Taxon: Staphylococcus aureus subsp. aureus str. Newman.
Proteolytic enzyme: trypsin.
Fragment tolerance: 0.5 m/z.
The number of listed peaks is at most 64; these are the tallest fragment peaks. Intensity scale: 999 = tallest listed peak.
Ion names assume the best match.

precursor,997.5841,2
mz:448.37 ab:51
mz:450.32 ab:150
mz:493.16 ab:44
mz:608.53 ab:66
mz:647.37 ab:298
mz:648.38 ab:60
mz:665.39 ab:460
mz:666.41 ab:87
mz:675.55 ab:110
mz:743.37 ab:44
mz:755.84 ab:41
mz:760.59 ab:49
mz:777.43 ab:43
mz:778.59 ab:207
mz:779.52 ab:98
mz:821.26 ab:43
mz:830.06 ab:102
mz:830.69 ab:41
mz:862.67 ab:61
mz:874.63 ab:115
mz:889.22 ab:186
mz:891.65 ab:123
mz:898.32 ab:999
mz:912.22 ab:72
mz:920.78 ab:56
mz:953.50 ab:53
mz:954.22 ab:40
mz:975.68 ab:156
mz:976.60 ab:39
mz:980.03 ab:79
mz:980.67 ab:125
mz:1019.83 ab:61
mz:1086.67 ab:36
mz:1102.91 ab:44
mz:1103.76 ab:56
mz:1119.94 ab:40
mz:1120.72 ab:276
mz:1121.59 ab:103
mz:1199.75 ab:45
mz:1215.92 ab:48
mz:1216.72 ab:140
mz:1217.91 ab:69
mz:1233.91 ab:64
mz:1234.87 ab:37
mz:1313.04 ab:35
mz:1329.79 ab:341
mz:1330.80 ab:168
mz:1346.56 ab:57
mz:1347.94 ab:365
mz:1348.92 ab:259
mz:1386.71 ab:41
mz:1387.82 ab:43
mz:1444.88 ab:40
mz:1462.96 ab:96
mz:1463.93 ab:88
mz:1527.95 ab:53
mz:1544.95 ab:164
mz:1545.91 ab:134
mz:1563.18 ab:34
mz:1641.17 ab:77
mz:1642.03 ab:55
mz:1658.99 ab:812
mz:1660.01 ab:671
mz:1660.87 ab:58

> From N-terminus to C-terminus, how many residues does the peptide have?
It has 19 residues.

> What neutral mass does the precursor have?
1993.154 Da, obtained as 2 × (m/z − 1.00728).

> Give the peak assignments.
450.32: y4
608.53: y6
665.39: y7
778.59: y8
891.65: y9
1019.83: y10
1120.72: y11
1233.91: y12
1347.94: y13
1462.96: y14
1658.99: y16
830.06: y16^2
898.32: y17^2
647.37: b6
975.68: b9
1216.72: b11
1329.79: b12
1386.71: b13
1544.95: b15
760.59: y8-18
1215.92: y12-18
1444.88: y14-18
889.22: y17-18^2
743.37: b7-18
1086.67: b10-17
1199.75: b11-17
1527.95: b15-17
874.63: b8 or y9-17
666.41: y7 isotope
779.52: y8 isotope
976.60: b9 isotope
1121.59: y11 isotope
1217.91: b11 isotope
1234.87: y12 isotope
1348.92: y13 isotope
1387.82: b13 isotope
1463.93: y14 isotope
1545.91: b15 isotope
1660.01: y16 isotope

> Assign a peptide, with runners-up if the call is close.
#1 AQK(+8)PVDNITQIIGGTPVVK(+8) | confident

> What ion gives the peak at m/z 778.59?
mz=778.59; ion=y8; description=the last 8 residues (IGGTPVVK), charge 1+